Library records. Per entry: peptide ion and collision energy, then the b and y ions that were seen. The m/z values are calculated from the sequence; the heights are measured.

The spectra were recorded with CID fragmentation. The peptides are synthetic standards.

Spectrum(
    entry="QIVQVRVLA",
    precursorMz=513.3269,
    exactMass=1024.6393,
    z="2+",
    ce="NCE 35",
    peak_list=[(203.139,9,"y2"),(242.150,14,"b2"),(302.207,4,"y3"),(341.218,10,"b3"),(343.221,10,"y6 2+"),(362.727,2,"b6 2+"),(392.756,20,"y7 2+"),(412.261,21,"b7 2+"),(449.298,3,"y8 2+"),(458.309,61,"y4"),(469.277,100,"b4"),(557.377,35,"y5"),(568.345,10,"b5"),(685.436,36,"y6"),(724.446,7,"b6"),(784.504,59,"y7"),(823.515,11,"b7"),(897.588,1,"y8")]
)

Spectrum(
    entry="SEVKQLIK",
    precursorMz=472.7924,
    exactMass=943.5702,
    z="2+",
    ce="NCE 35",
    peak_list=[(147.113,35,"y1"),(217.082,37,"b2"),(222.626,2,"b4 2+"),(260.197,29,"y2"),(315.221,3,"y5 2+"),(316.150,5,"b3"),(343.198,4,"b6 2+"),(364.755,100,"y6 2+"),(373.281,20,"y3"),(399.740,3,"b7 2+"),(429.276,26,"y7 2+"),(444.245,11,"b4"),(501.340,35,"y4"),(572.304,23,"b5"),(629.434,39,"y5"),(685.388,67,"b6"),(728.503,52,"y6"),(798.472,96,"b7")]
)

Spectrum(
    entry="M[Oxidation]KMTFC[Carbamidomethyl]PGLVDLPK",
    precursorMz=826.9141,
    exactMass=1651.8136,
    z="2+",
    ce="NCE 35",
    peak_list=[(244.166,14,"y2"),(276.138,17,"b2"),(357.250,41,"y3"),(407.178,28,"b3"),(472.277,24,"y4"),(508.226,17,"b4"),(571.345,28,"y5"),(573.305,3,"y10 2+"),(591.279,10,"b10 2+"),(655.294,41,"b5"),(684.429,10,"y6"),(705.335,3,"b12 2+"),(741.451,14,"y7"),(753.861,10,"b13 2+"),(815.325,48,"b6"),(838.503,86,"y8"),(998.534,93,"y9"),(1082.483,17,"b9"),(1145.602,66,"y10"),(1181.552,17,"b10"),(1246.650,100,"y11"),(1296.578,55,"b11"),(1377.691,66,"y12"),(1409.663,55,"b12")]
)

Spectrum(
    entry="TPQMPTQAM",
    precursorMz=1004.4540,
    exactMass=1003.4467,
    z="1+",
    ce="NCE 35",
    peak_list=[(327.166,12,"b3"),(349.154,2,"y3"),(450.202,1,"y4"),(458.207,20,"b4"),(547.254,100,"y5"),(555.260,3,"b5"),(656.307,7,"b6"),(678.295,36,"y6"),(784.366,25,"b7"),(806.354,10,"y7"),(855.403,47,"b8"),(903.406,9,"y8")]
)

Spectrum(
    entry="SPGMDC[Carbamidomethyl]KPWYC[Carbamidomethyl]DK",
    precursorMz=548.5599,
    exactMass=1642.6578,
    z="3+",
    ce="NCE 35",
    peak_list=[(185.092,5,"b2"),(242.114,5,"b3"),(373.154,3,"b4"),(422.170,3,"y3"),(434.687,10,"y6 2+"),(488.181,12,"b5"),(498.734,2,"y7 2+"),(530.223,12,"b9 2+"),(578.749,22,"y8 2+"),(585.234,5,"y4"),(636.263,33,"y9 2+"),(648.212,2,"b6"),(701.783,18,"y10 2+"),(730.294,100,"y11 2+"),(749.283,7,"b12 2+"),(771.313,3,"y5"),(776.307,4,"b7"),(778.820,6,"y12 2+"),(868.366,16,"y6")]
)

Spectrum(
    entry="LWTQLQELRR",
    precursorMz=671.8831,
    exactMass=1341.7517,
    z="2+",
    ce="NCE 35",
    peak_list=[(300.171,40,"b2"),(331.220,4,"y2"),(351.206,3,"y5 2+"),(401.218,13,"b3"),(407.748,7,"y6 2+"),(444.304,37,"y3"),(471.778,13,"y7 2+"),(522.301,56,"y8 2+"),(529.277,11,"b4"),(573.347,12,"y4"),(584.827,5,"b9 2+"),(615.341,51,"y9 2+"),(642.361,33,"b5"),(701.405,13,"y5"),(770.420,7,"b6"),(814.489,13,"y6"),(899.462,11,"b7"),(942.548,7,"y7"),(1012.546,4,"b8"),(1043.596,12,"y8"),(1168.647,100,"b9")]
)

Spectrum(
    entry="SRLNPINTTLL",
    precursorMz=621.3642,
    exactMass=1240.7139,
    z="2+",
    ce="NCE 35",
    peak_list=[(245.186,8,"y2"),(346.234,2,"y3"),(447.281,5,"y4"),(448.751,1,"b8 2+"),(471.267,21,"b4"),(499.275,20,"b9 2+"),(555.817,100,"b10 2+"),(561.324,6,"y5"),(568.320,1,"b5"),(681.404,12,"b6"),(771.461,15,"y7"),(795.447,11,"b7"),(896.495,7,"b8"),(997.543,20,"b9"),(998.588,8,"y9"),(1110.627,4,"b10")]
)

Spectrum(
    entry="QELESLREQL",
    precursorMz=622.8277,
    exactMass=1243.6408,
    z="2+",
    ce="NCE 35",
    peak_list=[(258.108,20,"b2"),(260.160,7,"y2"),(371.193,20,"b3"),(389.203,13,"y3"),(437.735,7,"y7 2+"),(493.251,13,"b8 2+"),(494.277,13,"y8 2+"),(500.235,20,"b4"),(545.304,60,"y4"),(557.280,100,"b9 2+"),(558.798,7,"y9 2+"),(587.267,33,"b5"),(658.388,27,"y5"),(745.420,73,"y6"),(856.452,20,"b7"),(874.463,33,"y7"),(985.495,13,"b8"),(987.547,20,"y8")]
)

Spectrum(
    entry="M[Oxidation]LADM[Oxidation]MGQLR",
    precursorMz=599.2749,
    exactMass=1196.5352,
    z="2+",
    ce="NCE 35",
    peak_list=[(175.119,7,"y1"),(261.127,35,"b2"),(288.203,28,"y2"),(302.665,5,"y5 2+"),(332.164,28,"b3"),(376.183,5,"y6 2+"),(416.262,11,"y3"),(433.697,9,"y7 2+"),(447.191,23,"b4"),(469.215,12,"y8 2+"),(473.283,43,"y4"),(525.757,8,"y9 2+"),(604.324,12,"y5"),(725.267,15,"b6"),(751.359,31,"y6"),(782.288,7,"b7"),(866.386,81,"y7"),(910.347,16,"b8"),(937.423,100,"y8"),(1023.431,15,"b9"),(1050.507,12,"y9")]
)

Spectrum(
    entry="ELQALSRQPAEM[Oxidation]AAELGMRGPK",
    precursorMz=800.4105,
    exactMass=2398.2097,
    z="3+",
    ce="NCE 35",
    peak_list=[(512.283,40,"b9 2+"),(588.329,40,"y5"),(645.350,100,"y6"),(721.359,20,"b13 2+"),(737.363,60,"y14 2+"),(756.877,20,"b14 2+"),(758.434,80,"y7"),(879.443,20,"y16 2+"),(887.477,60,"y8"),(922.959,80,"y17 2+"),(926.505,60,"b8"),(958.514,40,"y9"),(971.972,20,"b18 2+"),(979.501,60,"y18 2+"),(1015.020,100,"y19 2+"),(1029.551,40,"y10"),(1050.022,40,"b19 2+"),(1079.049,40,"y20 2+")]
)

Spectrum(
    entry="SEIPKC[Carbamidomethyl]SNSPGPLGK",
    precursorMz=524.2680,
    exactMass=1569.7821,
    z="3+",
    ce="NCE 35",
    peak_list=[(204.134,1,"y2"),(217.082,40,"b2"),(284.676,15,"y6 2+"),(328.192,4,"y7 2+"),(330.166,27,"b3"),(414.271,2,"y4"),(458.713,6,"b8 2+"),(471.293,4,"y5"),(502.229,22,"b9 2+"),(550.756,2,"b10 2+"),(568.345,34,"y6"),(572.793,2,"y11 2+"),(621.319,100,"y12 2+"),(655.377,9,"y7"),(677.861,52,"y13 2+"),(684.335,4,"b13 2+"),(712.846,2,"b14 2+"),(742.382,1,"y14 2+"),(916.419,3,"b8"),(1003.451,3,"b9")]
)

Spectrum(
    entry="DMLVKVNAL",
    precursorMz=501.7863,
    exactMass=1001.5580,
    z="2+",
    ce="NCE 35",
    peak_list=[(203.139,5,"y2"),(247.075,61,"b2"),(317.182,4,"y3"),(343.699,3,"b6 2+"),(360.159,60,"b3"),(378.753,20,"y7 2+"),(400.720,2,"b7 2+"),(416.250,6,"y4"),(436.239,63,"b8 2+"),(444.273,6,"y8 2+"),(459.227,48,"b4"),(544.345,65,"y5"),(587.322,3,"b5"),(643.414,100,"y6"),(686.391,6,"b6"),(756.498,95,"y7"),(800.433,10,"b7"),(871.471,31,"b8")]
)

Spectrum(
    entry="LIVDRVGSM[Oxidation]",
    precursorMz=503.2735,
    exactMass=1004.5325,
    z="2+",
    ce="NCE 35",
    peak_list=[(166.053,2,"y1"),(227.175,26,"b2"),(253.085,3,"y2"),(299.190,2,"b5 2+"),(310.107,6,"y3"),(326.244,3,"b3"),(390.189,10,"y7 2+"),(409.175,8,"y4"),(441.271,3,"b4"),(446.731,3,"y8 2+"),(565.276,4,"y5"),(597.372,7,"b5"),(680.303,18,"y6"),(696.440,12,"b6"),(753.462,7,"b7"),(779.372,100,"y7"),(840.494,6,"b8"),(892.456,1,"y8")]
)